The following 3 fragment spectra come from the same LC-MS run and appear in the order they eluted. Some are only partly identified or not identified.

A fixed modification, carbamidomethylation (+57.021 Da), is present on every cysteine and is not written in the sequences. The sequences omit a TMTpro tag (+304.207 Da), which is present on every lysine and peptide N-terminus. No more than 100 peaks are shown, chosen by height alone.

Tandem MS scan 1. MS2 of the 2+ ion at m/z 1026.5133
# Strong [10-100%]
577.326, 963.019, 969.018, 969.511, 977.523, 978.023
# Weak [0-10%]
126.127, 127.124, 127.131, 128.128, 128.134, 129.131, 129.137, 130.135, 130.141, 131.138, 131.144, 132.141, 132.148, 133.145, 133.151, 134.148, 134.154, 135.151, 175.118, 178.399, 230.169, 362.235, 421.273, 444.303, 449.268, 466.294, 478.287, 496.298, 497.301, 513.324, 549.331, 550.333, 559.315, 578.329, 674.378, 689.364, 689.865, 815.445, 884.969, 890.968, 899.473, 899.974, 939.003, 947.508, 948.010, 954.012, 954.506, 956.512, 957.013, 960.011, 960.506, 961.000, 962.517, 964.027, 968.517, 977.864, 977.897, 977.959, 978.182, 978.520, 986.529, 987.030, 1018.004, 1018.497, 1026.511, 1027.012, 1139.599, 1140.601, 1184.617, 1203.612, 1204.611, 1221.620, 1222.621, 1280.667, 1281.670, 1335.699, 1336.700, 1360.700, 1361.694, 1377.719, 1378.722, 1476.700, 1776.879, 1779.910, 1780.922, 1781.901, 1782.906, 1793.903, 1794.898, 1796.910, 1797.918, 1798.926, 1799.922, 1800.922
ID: GSQPPPAAESQSS[+79.9663]LRR (doubtful); GSQPPPAAESQS[+79.9663]SLRR (doubtful); GSQPPPAAES[+79.9663]QSSLRR (doubtful)
Too few site-determining ions to place the modification firmly.
Peak annotations, assuming the first:
  977.52 precursor-H3PO4^2+
  577.33 b3
  175.12 y1
  578.33 b3 isotope
  549.33 a3
  1377.72 y13-H3PO4
  449.27 b2
  1336.70 b11-H2O
  131.14 reporter ion
  131.14 reporter ion
  133.15 reporter ion
  129.14 reporter ion
  132.15 reporter ion
  127.13 reporter ion
  132.14 reporter ion
  128.13 reporter ion
  559.32 b3-H2O
  130.14 reporter ion
  128.13 reporter ion
  127.12 reporter ion
  134.15 reporter ion
  135.15 reporter ion
  130.14 reporter ion
  133.15 reporter ion
  126.13 reporter ion
  1018.50 precursor-NH3^2+ isotope
  129.13 reporter ion
  1140.60 b9 isotope
  134.15 reporter ion
  689.36 y13-H3PO4^2+
  362.24 b1
  674.38 b4
  815.45 y7-H3PO4
  1139.60 b9
  1026.51 precursor^2+
  1280.67 y12-H3PO4
  1779.91 b15-H3PO4
  444.30 y3
  550.33 a3 isotope
  1018.00 precursor-NH3^2+
  421.27 a2
  513.32 y4-H3PO4

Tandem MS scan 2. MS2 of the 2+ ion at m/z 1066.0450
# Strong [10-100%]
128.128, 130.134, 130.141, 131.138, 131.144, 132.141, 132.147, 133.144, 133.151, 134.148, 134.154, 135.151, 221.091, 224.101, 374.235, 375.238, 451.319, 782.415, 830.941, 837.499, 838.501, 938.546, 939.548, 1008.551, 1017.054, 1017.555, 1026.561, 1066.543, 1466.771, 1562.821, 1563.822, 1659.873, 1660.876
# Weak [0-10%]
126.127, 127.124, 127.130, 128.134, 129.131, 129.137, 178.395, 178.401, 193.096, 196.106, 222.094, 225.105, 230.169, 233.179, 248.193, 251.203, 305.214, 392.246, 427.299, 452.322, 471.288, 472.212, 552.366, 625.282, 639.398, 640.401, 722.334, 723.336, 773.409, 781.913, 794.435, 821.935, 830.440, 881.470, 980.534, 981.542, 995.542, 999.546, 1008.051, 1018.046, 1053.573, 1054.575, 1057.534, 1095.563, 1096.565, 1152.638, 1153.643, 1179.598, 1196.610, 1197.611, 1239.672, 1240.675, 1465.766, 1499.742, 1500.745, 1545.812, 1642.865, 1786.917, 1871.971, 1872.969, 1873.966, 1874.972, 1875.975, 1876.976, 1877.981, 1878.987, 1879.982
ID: S[+79.9663]PPPESVDTPTSTK (confident)
Peak annotations:
  837.50 y5
  938.55 y6
  1017.05 precursor-H3PO4^2+
  1659.87 y13
  131.14 reporter ion
  838.50 y5 isotope
  132.15 reporter ion
  134.15 reporter ion
  130.14 reporter ion
  451.32 y1
  1466.77 y11 isotope
  130.13 reporter ion
  1562.82 y12
  133.15 reporter ion
  939.55 y6 isotope
  133.14 reporter ion
  131.14 reporter ion
  128.13 reporter ion
  135.15 reporter ion
  782.42 y12^2+ isotope
  134.15 reporter ion
  132.14 reporter ion
  128.13 reporter ion
  129.14 reporter ion
  127.13 reporter ion
  127.12 reporter ion
  1096.57 b8-H3PO4 isotope
  129.13 reporter ion
  1053.57 y7
  1095.56 b8-H3PO4
  126.13 reporter ion
  1054.58 y7 isotope
  305.21 cleaved tag
  1465.77 y11
  781.91 y12^2+
  639.40 y3
  830.44 y13^2+
  471.29 b2-H3PO4
  552.37 y2
  1197.61 b9-H3PO4 isotope
  1196.61 b9-H3PO4
  472.21 b1
  1153.64 y8 isotope
  1239.67 y9
  794.44 b5-H3PO4
  1152.64 y8
  640.40 y3 isotope
  1057.53 precursor-NH3^2+
  452.32 y1 isotope
  625.28 internal-PPESVD
  881.47 b6-H3PO4
  981.54 b7-H3PO4 isotope
  980.53 b7-H3PO4

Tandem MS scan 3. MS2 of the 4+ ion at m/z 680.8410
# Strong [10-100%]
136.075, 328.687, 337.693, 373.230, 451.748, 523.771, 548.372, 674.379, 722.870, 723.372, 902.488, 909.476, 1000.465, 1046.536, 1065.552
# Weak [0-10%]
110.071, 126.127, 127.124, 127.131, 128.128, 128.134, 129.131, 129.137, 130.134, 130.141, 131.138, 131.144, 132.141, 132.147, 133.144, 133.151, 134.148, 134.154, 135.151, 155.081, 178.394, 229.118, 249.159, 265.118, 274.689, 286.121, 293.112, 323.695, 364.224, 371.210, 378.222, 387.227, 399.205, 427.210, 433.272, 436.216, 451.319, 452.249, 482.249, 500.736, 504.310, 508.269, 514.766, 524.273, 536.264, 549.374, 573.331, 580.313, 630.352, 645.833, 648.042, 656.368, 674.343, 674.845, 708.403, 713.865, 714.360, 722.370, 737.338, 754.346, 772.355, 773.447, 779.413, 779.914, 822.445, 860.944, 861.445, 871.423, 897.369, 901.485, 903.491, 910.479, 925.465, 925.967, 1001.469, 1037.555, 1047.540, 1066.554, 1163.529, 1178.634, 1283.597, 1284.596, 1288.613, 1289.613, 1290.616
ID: QAS[+79.9663]TVEYLPGMLHSNCPK (fairly confident)
Peak annotations:
  722.87 y10^2+
  723.37 y10^2+ isotope
  136.08 immonium Y
  902.49 b6-H3PO4
  548.37 y2
  1000.47 b6
  909.48 y5
  674.38 b4-H3PO4
  1065.55 b7-H3PO4
  523.77 y6^2+
  1046.54 y6
  773.45 b5-H3PO4
  779.41 y11^2+
  536.26 internal-PGMLH
  822.45 y4
  713.87 y10-H2O^2+
  714.36 y10-H2O^2+ isotope
  482.25 y10^3+
  708.40 y3
  286.12 internal-PGM
  1163.53 b7
  860.94 y12^2+
  433.27 b1
  674.34 y9^2+
  451.32 y1
  903.49 b6-H3PO4 isotope
  504.31 b2
  573.33 b3-H3PO4
  925.47 y13^2+
  265.12 internal-EY-CO
  871.42 b5
  293.11 internal-EY
  1001.47 b6 isotope
  130.13 reporter ion
  128.13 reporter ion
  779.91 y11^2+ isotope
  132.15 reporter ion
  131.14 reporter ion
  128.13 reporter ion
  1047.54 y6 isotope
  134.15 reporter ion
  399.21 internal-LPGM
  133.15 reporter ion
  524.27 y6^2+ isotope
  129.13 reporter ion
  127.12 reporter ion
  580.31 y7^2+
  133.14 reporter ion
  229.12 internal-VE
  132.14 reporter ion
  1178.63 b8-H3PO4
  130.14 reporter ion
  674.85 y9^2+ isotope
  135.15 reporter ion
  129.14 reporter ion
  910.48 y5 isotope
  861.45 y12^2+ isotope
  134.15 reporter ion
  772.36 b4
  754.35 b4-H2O
  645.83 y8^2+
  126.13 reporter ion
  274.69 y2^2+
  127.13 reporter ion
  925.97 y13^2+ isotope
  514.77 y6-H2O^2+
  131.14 reporter ion
  1066.55 b7-H3PO4 isotope
  549.37 y2 isotope
  110.07 immonium H
  155.08 internal-PG

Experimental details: The analysed material came from Homo sapiens. Sample details: extract: phosphopeptide enrichment (Fe-NTA). The protease used was trypsin. Which instrument and fragmentation? Orbitrap Fusion Lumos and HCD.